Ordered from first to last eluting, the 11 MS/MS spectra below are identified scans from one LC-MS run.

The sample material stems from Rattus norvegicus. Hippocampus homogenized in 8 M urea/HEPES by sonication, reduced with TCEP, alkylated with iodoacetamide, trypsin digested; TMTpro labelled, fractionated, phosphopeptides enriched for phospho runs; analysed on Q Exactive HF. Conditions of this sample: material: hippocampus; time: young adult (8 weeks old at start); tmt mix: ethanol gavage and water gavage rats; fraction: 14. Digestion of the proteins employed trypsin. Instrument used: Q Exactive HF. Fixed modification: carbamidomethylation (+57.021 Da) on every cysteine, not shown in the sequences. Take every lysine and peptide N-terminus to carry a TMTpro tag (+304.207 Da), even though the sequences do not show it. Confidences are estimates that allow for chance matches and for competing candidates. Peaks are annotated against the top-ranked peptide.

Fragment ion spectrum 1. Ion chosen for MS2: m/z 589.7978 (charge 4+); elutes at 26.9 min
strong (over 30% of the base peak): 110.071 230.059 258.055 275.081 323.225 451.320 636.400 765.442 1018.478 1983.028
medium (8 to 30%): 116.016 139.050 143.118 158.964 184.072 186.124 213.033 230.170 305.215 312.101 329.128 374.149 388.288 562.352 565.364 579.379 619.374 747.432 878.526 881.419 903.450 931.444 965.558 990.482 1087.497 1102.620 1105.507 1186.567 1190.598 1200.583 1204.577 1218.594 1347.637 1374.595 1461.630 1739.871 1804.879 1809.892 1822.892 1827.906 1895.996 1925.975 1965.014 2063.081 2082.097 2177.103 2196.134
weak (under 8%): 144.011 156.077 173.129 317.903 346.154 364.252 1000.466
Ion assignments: 451.320 is y1 +K; 579.379 is y2 +Q; 636.400 is y3 +G; 765.442 is y4 +E; 878.526 is y5 +L; 965.558 is y6 +S; 1102.620 is y7 +H; 562.352 is y2-NH3; 619.374 is y3-NH3; 747.432 is y4-H2O; 1374.595 is b10-NH3; 1461.630 is b11-NH3; 110.071 is Imm-H; 305.215 is tag ion
Peptide call: CNVSSEGSEHSLEGQK
Posterior probability: 90%
Organism: Rattus norvegicus

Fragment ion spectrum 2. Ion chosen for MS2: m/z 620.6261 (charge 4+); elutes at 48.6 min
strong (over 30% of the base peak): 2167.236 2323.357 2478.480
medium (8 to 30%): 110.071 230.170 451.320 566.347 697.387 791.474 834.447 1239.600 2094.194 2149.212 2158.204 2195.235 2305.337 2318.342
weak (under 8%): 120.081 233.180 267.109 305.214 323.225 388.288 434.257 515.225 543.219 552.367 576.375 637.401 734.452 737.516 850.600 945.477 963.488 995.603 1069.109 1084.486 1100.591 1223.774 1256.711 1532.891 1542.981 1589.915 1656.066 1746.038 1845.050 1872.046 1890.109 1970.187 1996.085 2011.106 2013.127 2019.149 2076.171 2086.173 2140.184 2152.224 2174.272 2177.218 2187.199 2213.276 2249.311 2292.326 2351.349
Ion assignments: 451.320 is y1 +K; 637.401 is y2 +W; 734.452 is y3 +P; 791.474 is y4 +G; 1223.774 is y5 +K; 434.257 is b1 +E; 995.603 is b3 +KE; 1256.711 is b5 +FN; 1746.038 is b7 +KG; 120.081 is Imm-F; 305.214 is tag ion
Peptide call: EKEFNKGPWK
Posterior probability: 90%
Organism: Rattus norvegicus

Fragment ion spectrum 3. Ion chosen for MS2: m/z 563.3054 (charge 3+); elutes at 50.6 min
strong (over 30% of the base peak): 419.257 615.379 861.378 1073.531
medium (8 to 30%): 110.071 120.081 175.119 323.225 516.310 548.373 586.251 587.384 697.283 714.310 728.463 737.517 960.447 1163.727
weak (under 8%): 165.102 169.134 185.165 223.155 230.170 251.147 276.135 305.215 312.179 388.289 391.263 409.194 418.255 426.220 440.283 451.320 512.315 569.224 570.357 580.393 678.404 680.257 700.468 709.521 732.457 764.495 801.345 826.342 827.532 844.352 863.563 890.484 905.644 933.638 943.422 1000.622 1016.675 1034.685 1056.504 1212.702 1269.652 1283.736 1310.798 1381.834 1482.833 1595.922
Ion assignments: 175.119 is y1 +R; 312.179 is y2 +H; 426.220 is y3 +N; 586.251 is y4 +C; 714.310 is y5 +Q; 861.378 is y6 +F; 960.447 is y7 +V; 1073.531 is y8 +L; 1269.652 is y10 +PV; 419.257 is b1 +N; 516.310 is b2 +P; 615.379 is b3 +V; 728.463 is b4 +L; 827.532 is b5 +V; 409.194 is y3-NH3; 569.224 is y4-NH3; 697.283 is y5-NH3; 844.352 is y6-NH3; 943.422 is y7-NH3; 1056.504 is y8-NH3; 391.263 is a1; 587.384 is a3; 700.468 is a4; 276.135 is int FQ; 110.071 is Imm-H; 120.081 is Imm-F; 305.215 is tag ion
Peptide call: NPVLVFQCNHR
Posterior probability: 99%

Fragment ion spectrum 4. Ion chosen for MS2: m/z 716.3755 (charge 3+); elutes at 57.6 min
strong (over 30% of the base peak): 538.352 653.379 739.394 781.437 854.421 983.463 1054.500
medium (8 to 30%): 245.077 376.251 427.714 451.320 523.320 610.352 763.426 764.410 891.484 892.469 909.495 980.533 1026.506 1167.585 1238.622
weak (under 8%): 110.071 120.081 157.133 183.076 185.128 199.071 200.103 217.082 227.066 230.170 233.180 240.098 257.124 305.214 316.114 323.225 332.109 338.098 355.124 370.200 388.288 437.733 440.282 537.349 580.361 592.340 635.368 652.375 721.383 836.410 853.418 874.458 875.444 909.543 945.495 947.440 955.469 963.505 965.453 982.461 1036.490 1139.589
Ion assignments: 451.320 is y1 +K; 538.352 is y2 +S; 653.379 is y3 +D; 781.437 is y4 +Q; 909.495 is y5 +Q; 980.533 is y6 +A; 376.251 is b1 +A; 523.320 is b2 +F; 610.352 is b3 +S; 739.394 is b4 +E; 854.421 is b5 +D; 983.463 is b6 +E; 1054.500 is b7 +A; 1167.585 is b8 +L; 1238.622 is b9 +A; 635.368 is y3-H2O; 763.426 is y4-H2O; 764.410 is y4-NH3; 891.484 is y5-H2O; 892.469 is y5-NH3; 963.505 is y6-NH3; 592.340 is b3-H2O; 721.383 is b4-H2O; 836.410 is b5-H2O; 965.453 is b6-H2O; 1036.490 is b7-H2O; 955.469 is a6; 1026.506 is a7; 1139.589 is a8; 157.133 is int AL-CO; 185.128 is int AL; 199.071 is int SE-H2O; 200.103 is int AQ; 217.082 is int SE; 227.066 is int ED-H2O; 245.077 is int ED; 257.124 is int QQ; 316.114 is int DEA; 332.109 is int SED; 120.081 is Imm-F; 305.214 is tag ion
Peptide call: AFSEDEALAQQDSK
Posterior probability: 99%
Organism: Rattus norvegicus

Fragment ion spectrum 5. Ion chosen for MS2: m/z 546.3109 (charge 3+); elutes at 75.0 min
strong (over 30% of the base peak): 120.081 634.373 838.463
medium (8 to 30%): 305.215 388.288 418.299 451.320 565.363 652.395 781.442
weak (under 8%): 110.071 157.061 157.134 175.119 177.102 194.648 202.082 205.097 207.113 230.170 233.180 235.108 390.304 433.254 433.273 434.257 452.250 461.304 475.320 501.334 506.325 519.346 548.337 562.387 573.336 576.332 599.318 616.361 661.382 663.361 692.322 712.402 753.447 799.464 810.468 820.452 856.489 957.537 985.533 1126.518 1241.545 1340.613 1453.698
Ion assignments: 451.320 is y1 +K; 565.363 is y2 +N; 652.395 is y3 +S; 799.464 is y4 +F; 856.489 is y5 +G; 418.299 is b1 +L; 519.346 is b2 +T; 634.373 is b3 +D; 781.442 is b4 +F; 838.463 is b5 +G; 985.533 is b6 +F; 548.337 is y2-NH3; 501.334 is b2-H2O; 616.361 is b3-H2O; 820.452 is b5-H2O; 390.304 is a1; 753.447 is a4; 810.468 is a5; 957.537 is a6; 177.102 is int FG-CO; 202.082 is int SN; 205.097 is int FG; 207.113 is int FS-CO; 235.108 is int FS; 120.081 is Imm-F; 305.215 is tag ion
Peptide call: LTDFGFSNK
Posterior probability: 99%
Organism: Rattus norvegicus

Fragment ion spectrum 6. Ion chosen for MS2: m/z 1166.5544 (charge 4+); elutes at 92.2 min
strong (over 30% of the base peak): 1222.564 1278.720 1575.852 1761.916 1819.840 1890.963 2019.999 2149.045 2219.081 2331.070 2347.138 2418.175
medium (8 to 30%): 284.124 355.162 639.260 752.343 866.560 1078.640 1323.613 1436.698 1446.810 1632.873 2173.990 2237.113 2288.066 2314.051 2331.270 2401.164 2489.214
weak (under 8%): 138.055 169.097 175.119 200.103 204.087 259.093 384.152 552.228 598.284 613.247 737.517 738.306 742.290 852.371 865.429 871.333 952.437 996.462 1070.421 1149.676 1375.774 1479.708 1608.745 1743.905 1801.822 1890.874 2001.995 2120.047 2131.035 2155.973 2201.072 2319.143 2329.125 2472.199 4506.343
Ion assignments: 175.119 is y1 +R; 552.228 is y4 +MMD; 639.260 is y5 +S; 752.343 is y6 +L; 865.429 is y7 +I; 996.462 is y8 +M; 1222.564 is y10 +PE; 1323.613 is y11 +T; 1436.698 is y12 +L; 1608.745 is y14 +GD; 1819.840 is y16 +PN; 1890.874 is y17 +A; 2173.990 is y20 +PAD; 737.517 is b1 +K; 866.560 is b2 +E; 1078.640 is b4 +PD; 1149.676 is b5 +A; 1278.720 is b6 +E; 1375.774 is b7 +P; 1446.810 is b8 +A; 1575.852 is b9 +E; 1632.873 is b10 +G; 1761.916 is b11 +E; 1890.963 is b12 +E; 2019.999 is b13 +E; 2149.045 is b14 +E; 1801.822 is y16-H2O; 2155.973 is y20-H2O; 1743.905 is b11-H2O; 2001.995 is b13-H2O; 2131.035 is b14-H2O; 2401.164 is b17-H2O; 2472.199 is b18-H2O; 169.097 is int PA; 200.103 is int AQ; 259.093 is int EE; 284.124 is int PDA; 355.162 is int PAEG; 384.152 is int PNGD; 598.284 is int PNGDLT; 613.247 is int PAEGEE
Peptide call: KEPDAEPAEGEEEEAQAAPADAPNGDLTPEMILSMMDR
Posterior probability: 99%
Organism: Rattus norvegicus

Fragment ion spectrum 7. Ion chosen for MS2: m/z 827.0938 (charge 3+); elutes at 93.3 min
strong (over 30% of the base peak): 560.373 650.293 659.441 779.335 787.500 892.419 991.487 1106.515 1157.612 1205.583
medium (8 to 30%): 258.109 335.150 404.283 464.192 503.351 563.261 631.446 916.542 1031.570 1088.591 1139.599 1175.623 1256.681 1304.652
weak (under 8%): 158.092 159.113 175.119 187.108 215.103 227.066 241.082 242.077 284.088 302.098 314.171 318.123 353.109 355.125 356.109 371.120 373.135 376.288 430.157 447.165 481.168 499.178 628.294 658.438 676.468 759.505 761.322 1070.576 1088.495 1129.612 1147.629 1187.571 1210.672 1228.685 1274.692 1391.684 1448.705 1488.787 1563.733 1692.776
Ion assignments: 175.119 is y1 +R; 335.150 is y2 +C; 464.192 is y3 +E; 563.261 is y4 +V; 650.293 is y5 +S; 779.335 is y6 +E; 892.419 is y7 +L; 991.487 is y8 +V; 1106.515 is y9 +D; 1205.583 is y10 +V; 1304.652 is y11 +V; 1391.684 is y12 +S; 1448.705 is y13 +G; 1563.733 is y14 +D; 1692.776 is y15 +E; 404.283 is b1 +V; 503.351 is b2 +V; 560.373 is b3 +G; 659.441 is b4 +V; 787.500 is b5 +Q; 916.542 is b6 +E; 1031.570 is b7 +D; 1088.591 is b8 +G; 1175.623 is b9 +S; 1274.692 is b10 +V; 1488.787 is b12 +VD; 158.092 is y1-NH3; 318.123 is y2-NH3; 447.165 is y3-NH3; 761.322 is y6-H2O; 1088.495 is y9-H2O; 1187.571 is y10-H2O; 1070.576 is b8-H2O; 1157.612 is b9-H2O; 1256.681 is b10-H2O; 376.288 is a1; 631.446 is a4; 759.505 is a5; 1147.629 is a9; 159.113 is int SV-CO; 187.108 is int SV; 215.103 is int VD; 258.109 is int QE; 284.088 is int EDG-H2O; 302.098 is int EDG; 314.171 is int VVD; 355.125 is int QED-H2O; 373.135 is int QED; 430.157 is int QEDG
Peptide call: VVGVQEDGSVVDVLESVECR
Posterior probability: 99%
Organism: Rattus norvegicus

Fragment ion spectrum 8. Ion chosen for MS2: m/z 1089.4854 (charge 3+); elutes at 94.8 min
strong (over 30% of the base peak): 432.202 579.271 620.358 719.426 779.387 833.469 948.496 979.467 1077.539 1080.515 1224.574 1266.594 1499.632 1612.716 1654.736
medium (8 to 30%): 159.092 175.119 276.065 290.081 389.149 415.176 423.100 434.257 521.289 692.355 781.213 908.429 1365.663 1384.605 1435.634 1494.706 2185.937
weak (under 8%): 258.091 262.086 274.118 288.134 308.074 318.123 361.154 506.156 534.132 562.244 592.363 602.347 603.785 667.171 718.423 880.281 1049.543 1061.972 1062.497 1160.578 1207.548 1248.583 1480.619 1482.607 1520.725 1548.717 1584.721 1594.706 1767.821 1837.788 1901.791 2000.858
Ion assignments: 175.119 is y1 +R; 432.202 is y3 +PC; 579.271 is y4 +F; 692.355 is y5 +L; 779.387 is y6 +S; 908.429 is y7 +E; 979.467 is y8 +A; 1080.515 is y9 +T; 1266.594 is y10 +W; 1365.663 is y11 +V; 1494.706 is y12 +E; 1654.736 is y13 +C; 1767.821 is y14 +I; 434.257 is b1 +E; 521.289 is b2 +S; 620.358 is b3 +V; 719.426 is b4 +V; 833.469 is b5 +N; 948.496 is b6 +D; 1077.539 is b7 +E; 1224.574 is b8 +M(+15.99); 1384.605 is b9 +C; 1499.632 is b10 +D; 1612.716 is b11 +I; 1901.791 is b13 +CE; 2000.858 is b14 +V; 318.123 is y2-NH3; 415.176 is y3-NH3; 562.244 is y4-NH3; 1062.497 is y9-H2O; 1248.583 is y10-H2O; 602.347 is b3-H2O; 1160.578 is b8-CH4SO; 1207.548 is b8-NH3; 1435.634 is b10-CH4SO; 1482.607 is b10-NH3; 1548.717 is b11-CH4SO; 1594.706 is b11-H2O; 1837.788 is b13-CH4SO; 592.363 is a3; 1049.543 is a7; 1584.721 is a11; 258.091 is int PC; 262.086 is int CE-CO; 276.065 is int CD; 288.134 is int WT; 290.081 is int CE; 308.074 is int M(+15.99)C; 389.149 is int CDI; 423.100 is int M(+15.99)CD; 506.156 is int NDEM(+15.99); 159.092 is Imm-W
Peptide call: ESVVNDEM(+15.99)CDICEVWTAESLFPCR
Posterior probability: 99%
Organism: Rattus norvegicus

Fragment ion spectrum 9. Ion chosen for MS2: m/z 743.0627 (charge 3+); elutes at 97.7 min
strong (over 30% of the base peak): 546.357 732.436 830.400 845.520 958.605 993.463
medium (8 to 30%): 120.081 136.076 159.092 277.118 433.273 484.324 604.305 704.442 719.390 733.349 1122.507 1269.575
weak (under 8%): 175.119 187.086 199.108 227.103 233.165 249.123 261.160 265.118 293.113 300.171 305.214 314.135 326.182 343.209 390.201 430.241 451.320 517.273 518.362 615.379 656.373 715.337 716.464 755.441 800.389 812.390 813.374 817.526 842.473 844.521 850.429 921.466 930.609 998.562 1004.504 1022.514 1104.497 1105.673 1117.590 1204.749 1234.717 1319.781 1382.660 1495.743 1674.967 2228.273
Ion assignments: 175.119 is y1 +R; 343.209 is y3 +PA; 430.241 is y4 +S; 517.273 is y5 +S; 604.305 is y6 +S; 733.349 is y7 +E; 830.400 is y8 +P; 993.463 is y9 +Y; 1122.507 is y10 +E; 1269.575 is y11 +F; 1382.660 is y12 +L; 1495.743 is y13 +L; 433.273 is b1 +Q; 546.357 is b2 +I; 732.436 is b3 +W; 845.520 is b4 +L; 958.605 is b5 +L; 1105.673 is b6 +F; 1234.717 is b7 +E; 326.182 is y3-NH3; 715.337 is y7-H2O; 812.390 is y8-H2O; 813.374 is y8-NH3; 1104.497 is y10-H2O; 518.362 is a2; 704.442 is a3; 817.526 is a4; 930.609 is a5; 199.108 is int PE-CO; 227.103 is int PE; 233.165 is int LF-CO; 249.123 is int FE-CO; 261.160 is int LF; 265.118 is int EY-CO; 277.118 is int FE; 293.113 is int EY; 300.171 is int IW; 314.135 is int PES; 390.201 is int LFE; 120.081 is Imm-F; 136.076 is Imm-Y; 159.092 is Imm-W; 305.214 is tag ion
Peptide call: QIWLLFEYPESSSPAR
Posterior probability: 99%
Organism: Rattus norvegicus

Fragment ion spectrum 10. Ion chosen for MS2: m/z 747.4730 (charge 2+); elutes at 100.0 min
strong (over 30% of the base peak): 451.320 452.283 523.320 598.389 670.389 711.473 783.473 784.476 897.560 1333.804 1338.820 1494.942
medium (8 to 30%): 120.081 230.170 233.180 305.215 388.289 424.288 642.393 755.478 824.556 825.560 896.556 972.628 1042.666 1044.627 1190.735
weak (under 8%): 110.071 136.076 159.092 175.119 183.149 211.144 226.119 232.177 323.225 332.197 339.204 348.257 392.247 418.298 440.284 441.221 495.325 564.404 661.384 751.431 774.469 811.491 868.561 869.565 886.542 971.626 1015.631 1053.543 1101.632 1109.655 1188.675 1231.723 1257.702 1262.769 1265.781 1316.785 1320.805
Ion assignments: 451.320 is y1 +K; 598.389 is y2 +F; 711.473 is y3 +L; 824.556 is y4 +L; 971.626 is y5 +F; 1042.666 is y6 +A; 452.283 is b1 +F; 523.320 is b2 +A; 670.389 is b3 +F; 783.473 is b4 +L; 896.556 is b5 +L; 424.288 is a1; 495.325 is a2; 642.393 is a3; 755.478 is a4; 868.561 is a5; 332.197 is int AFL; 120.081 is Imm-F; 305.215 is tag ion
Peptide call: FAFLLFK
Posterior probability: 99%
Organism: Rattus norvegicus

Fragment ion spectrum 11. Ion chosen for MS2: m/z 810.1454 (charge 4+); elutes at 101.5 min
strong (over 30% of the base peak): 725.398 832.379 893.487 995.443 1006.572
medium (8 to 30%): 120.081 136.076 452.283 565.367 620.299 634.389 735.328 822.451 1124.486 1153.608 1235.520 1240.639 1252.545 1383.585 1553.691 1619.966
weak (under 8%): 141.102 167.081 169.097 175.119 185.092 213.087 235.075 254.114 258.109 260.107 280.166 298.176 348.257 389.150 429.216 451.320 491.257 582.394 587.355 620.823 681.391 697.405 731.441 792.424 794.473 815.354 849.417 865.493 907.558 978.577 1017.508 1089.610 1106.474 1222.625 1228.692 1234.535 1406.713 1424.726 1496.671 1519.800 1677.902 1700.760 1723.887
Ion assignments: 175.119 is y1 +R; 491.257 is y4 +QTS; 620.299 is y5 +E; 735.328 is y6 +D; 832.379 is y7 +P; 995.443 is y8 +Y; 1124.486 is y9 +E; 1252.545 is y10 +Q; 1383.585 is y11 +M; 1496.671 is y12 +L; 1553.691 is y13 +G; 1700.760 is y14 +F; 452.283 is b1 +F; 565.367 is b2 +L; 725.398 is b3 +C; 822.451 is b4 +P; 893.487 is b5 +A; 1006.572 is b6 +I; 1153.608 is b7 +M(+15.99); 1240.639 is b8 +S; 1424.726 is b10 +PS; 815.354 is y7-NH3; 1106.474 is y9-H2O; 1234.535 is y10-H2O; 1235.520 is y10-NH3; 1089.610 is b7-CH4SO; 1222.625 is b8-H2O; 1406.713 is b10-H2O; 1519.800 is b11-H2O; 1677.902 is b13-CH4SO; 1723.887 is b13-H2O; 697.405 is a3; 865.493 is a5; 978.577 is a6; 141.102 is int PA-CO; 167.081 is int SP-H2O; 169.097 is int PA; 185.092 is int SP; 213.087 is int PD; 235.075 is int M(+15.99)S; 258.109 is int QE; 260.107 is int MQ; 280.166 is int PSL-H2O; 298.176 is int PSL; 389.150 is int MQE; 429.216 is int PAIM(+15.99); 120.081 is Imm-F; 136.076 is Imm-Y
Peptide call: FLCPAIM(+15.99)SPSLFGLMQEYPDEQTSR
Posterior probability: 99%
Organism: Rattus norvegicus